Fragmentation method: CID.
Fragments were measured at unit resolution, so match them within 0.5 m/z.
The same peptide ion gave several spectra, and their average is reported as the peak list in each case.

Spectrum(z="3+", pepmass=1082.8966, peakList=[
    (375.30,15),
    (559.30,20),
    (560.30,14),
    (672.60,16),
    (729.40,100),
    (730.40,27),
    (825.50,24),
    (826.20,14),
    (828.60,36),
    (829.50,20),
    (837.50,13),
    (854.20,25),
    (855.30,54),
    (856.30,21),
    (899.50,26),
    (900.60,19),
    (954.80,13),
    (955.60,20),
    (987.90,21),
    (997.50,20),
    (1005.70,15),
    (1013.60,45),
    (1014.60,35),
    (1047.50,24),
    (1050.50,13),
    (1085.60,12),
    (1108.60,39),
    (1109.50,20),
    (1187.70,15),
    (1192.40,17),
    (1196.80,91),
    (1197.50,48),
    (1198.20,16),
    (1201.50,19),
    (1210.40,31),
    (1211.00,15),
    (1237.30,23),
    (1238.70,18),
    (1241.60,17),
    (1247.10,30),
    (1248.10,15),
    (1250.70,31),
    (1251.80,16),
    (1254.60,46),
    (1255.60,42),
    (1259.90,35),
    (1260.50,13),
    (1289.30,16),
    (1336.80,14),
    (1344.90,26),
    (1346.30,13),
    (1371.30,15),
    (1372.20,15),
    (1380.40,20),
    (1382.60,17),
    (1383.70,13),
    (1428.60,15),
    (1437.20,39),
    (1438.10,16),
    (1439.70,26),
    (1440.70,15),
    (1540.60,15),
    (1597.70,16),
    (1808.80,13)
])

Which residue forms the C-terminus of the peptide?
It is arginine (R).

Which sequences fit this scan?
GHPEIGYTPGVETTTGPLGQGLANAVGLAIAER
Conf.: secure

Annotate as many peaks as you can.
375.30 y3 | 559.30 y5 | 672.60 y6 | 729.40 y7 | 730.40 y7 M+1 | 825.50 y17++ | 828.60 y8 | 829.50 y8 M+1 | 837.50 b8-H2O | 854.20 y18++ | 855.30 b8 | 856.30 b8 M+1 | 899.50 y9 | 900.60 y9 M+1 | 1005.70 y21++ | 1013.60 y10 | 1014.60 y10 M+1 | 1108.60 b11 | 1109.50 b11 M+1 | 1187.70 y25-H2O++ | 1196.80 y25++ | 1197.50 y12 | 1210.40 b25++ | 1247.10 y26++ | 1250.70 b26-H2O++ | 1254.60 y13 | 1255.60 y13 M+1 | 1259.90 b26++ | 1344.90 b28++ | 1371.30 b29-H2O++ | 1380.40 b29++ | 1382.60 y14 | 1383.70 y14 M+1 | 1437.20 b30++ | 1439.70 y15 or b14 | 1540.60 b15 | 1597.70 b16

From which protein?
Transketolase 2 (tktB, P33570), residues 98 to 130.

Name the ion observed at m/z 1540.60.
It is b15 at m/z 1540.60: the first 15 residues (GHPEIGYTPGVETTT), charge 1+.

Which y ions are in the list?
y3, y5, y6, y7, y8, y9, y10, y12, y13, y14, y17, y18, y21, y25 and y26.